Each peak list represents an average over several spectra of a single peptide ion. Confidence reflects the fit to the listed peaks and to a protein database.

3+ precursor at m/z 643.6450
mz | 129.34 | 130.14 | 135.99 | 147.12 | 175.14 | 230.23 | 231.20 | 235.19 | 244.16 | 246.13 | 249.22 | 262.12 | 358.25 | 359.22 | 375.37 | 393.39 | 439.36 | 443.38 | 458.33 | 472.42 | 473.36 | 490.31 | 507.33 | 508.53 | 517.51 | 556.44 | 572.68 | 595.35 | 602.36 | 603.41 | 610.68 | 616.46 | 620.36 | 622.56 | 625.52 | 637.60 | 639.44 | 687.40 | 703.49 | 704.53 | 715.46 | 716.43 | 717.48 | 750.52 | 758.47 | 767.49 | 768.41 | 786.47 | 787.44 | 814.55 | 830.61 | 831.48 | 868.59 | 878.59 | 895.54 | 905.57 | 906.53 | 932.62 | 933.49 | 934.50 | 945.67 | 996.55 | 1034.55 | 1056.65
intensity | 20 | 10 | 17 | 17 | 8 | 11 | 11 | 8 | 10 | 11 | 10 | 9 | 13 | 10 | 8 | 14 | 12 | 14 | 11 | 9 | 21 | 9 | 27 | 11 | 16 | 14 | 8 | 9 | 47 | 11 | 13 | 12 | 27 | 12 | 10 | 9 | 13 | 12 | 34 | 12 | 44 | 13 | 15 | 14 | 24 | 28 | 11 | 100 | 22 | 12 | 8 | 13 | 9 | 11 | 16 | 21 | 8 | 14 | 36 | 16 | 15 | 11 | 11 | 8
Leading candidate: SRNDELAFTQM[Oxidation]INM[Oxidation]VK, probability 99%
Mods: oxidation on M11 and oxidation on M14; Calculated monoisotopic mass: 1927.9132 Da; Cleavages seen: 13 of 15
Ions assigned:
| m/z | ion |
|---|---|
| 147.12 | y1 |
| 246.13 | y2 |
| 393.39 | y3 |
| 507.33 | y4 |
| 620.36 | y5 |
| 767.49 | y6 |
| 895.54 | y7 |
| 996.55 | y8 |
| 244.16 | b2 |
| 358.25 | b3 |
| 473.36 | b4 |
| 602.36 | b5 |
| 715.46 | b6 |
| 933.49 | b8 |
| 1034.55 | b9 |
| 458.33 | b8-H2O++ |
| 687.40 | a6 |
| 758.47 | a7 |
| 786.47 | b7 or y13++ |
| 716.43 | b6 isotope |
| 934.50 | b8 isotope |

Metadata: The sample material stems from Zea mays. Fragmentation = HCD. Expect fragment mass errors of up to 0.5 m/z.